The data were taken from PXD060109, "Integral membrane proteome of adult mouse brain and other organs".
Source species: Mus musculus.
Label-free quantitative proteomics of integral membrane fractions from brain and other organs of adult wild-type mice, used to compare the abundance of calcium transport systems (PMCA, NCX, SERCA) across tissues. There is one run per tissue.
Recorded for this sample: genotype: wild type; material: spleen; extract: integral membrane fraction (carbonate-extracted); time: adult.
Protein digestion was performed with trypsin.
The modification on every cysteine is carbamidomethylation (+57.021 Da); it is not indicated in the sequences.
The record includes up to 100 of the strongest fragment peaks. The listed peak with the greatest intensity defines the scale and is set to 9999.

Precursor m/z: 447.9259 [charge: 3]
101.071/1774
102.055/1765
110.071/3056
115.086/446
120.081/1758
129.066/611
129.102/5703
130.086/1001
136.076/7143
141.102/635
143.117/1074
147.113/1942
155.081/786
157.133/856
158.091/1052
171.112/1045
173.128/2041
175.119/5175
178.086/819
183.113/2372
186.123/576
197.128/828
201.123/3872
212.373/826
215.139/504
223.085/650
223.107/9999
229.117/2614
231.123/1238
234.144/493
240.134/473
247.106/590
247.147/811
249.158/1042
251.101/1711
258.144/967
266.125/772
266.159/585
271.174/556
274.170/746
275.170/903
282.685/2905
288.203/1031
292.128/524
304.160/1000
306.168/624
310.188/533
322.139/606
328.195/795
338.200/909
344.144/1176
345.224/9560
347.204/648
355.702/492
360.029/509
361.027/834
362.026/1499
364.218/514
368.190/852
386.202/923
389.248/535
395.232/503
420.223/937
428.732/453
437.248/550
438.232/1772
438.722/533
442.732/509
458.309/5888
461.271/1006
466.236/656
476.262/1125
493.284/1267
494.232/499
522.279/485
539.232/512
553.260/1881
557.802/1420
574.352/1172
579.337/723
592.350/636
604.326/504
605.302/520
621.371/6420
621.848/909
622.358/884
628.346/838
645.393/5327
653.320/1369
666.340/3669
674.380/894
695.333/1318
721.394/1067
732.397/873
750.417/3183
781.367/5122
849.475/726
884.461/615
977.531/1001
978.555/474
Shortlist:
  VKHQVEYLGLR: very strong
PTMs: none
Elemental formula: C61H100N18O16
Explained intensity: 38%
Bonds covered: 10 of 10
Taxon: Mus musculus
Observed mass: 1340.756 Da
Stretches of unproven order: none
Ion assignments: 345.224 -> y3, 136.076 -> immonium Y, 621.371 -> y5, 458.309 -> y4, 175.119 -> y1, 750.417 -> y6, 110.071 -> immonium H, 101.071 -> immonium Q, 102.055 -> immonium E, 557.802 -> y9++, 493.284 -> b4, 574.352 -> b5-H2O, 476.262 -> b4-NH3, 721.394 -> b6, 158.091 -> y1-NH3, 288.203 -> y2, 977.531 -> y8, 621.848 -> y10++, 732.397 -> y6-H2O, 247.147 -> b4++, 328.195 -> y3-NH3, 849.475 -> y7, 592.350 -> b5, 884.461 -> b7, 271.174 -> y2-NH3, 442.732 -> b7++, 494.232 -> int. HQVE
Likely co-fragmented peptide: IDIDYQK [z=2] - 147.113 -> y1, 229.117 -> b2, 275.170 -> y2, 438.232 -> y3, 553.260 -> y4, 666.340 -> y5, 781.367 -> y6